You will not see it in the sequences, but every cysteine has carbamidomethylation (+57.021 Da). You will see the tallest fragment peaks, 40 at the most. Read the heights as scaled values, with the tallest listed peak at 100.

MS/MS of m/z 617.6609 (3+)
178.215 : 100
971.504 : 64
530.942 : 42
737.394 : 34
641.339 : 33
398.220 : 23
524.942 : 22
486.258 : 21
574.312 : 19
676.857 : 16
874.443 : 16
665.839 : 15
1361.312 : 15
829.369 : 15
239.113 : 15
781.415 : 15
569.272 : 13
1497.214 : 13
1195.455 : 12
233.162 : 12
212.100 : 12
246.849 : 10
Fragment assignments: 737.394 [y5], 874.443 [y6 +H], 971.504 [y7 +P], 486.258 [y7++], 641.339 [y10++ +PNV], 676.857 [y11++ +A], 530.942 [y13+++ +HT], 398.220 [b3 +LFH], 665.839 [b12-H2O++], 233.162 [a2], 239.113 [internal-HT]
Putative peptide: LFHTAPNVPHYAK(gg)NK
Probability: 85%
Runners-up: LFHTAPNVPHYAKNK(gg) - 5%
Formula: C85H127N25O22 | Error: +1.1 ppm | Explained intensity: 54% | Bond coverage: 7 of 14 | Neutral mass: 1849.961 Da | Order not fixed by the main ion series: L1-F2, P6-V8, Y11-K15

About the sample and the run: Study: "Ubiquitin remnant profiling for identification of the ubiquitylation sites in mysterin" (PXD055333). Sample origin: Homo sapiens. The study maps ubiquitylation sites in the ubiquitin ligase mysterin by ubiquitin remnant (K-ε-GG) profiling. HEK293T cells transiently expressed FLAG-tagged wild-type mysterin or its RING finger, RZ finger, ATPase, or combined mutants, or an empty mock control, each in duplicate. Sample conditions: strain: HEK293T; material: cells; genotype: mysterin RING finger mutant (H4014N) overexpression; extract: K-ε-GG ubiquitin remnant peptide enrichment. Digestion protease: trypsin. Instrument: Orbitrap Fusion Lumos (fragmentation by HCD).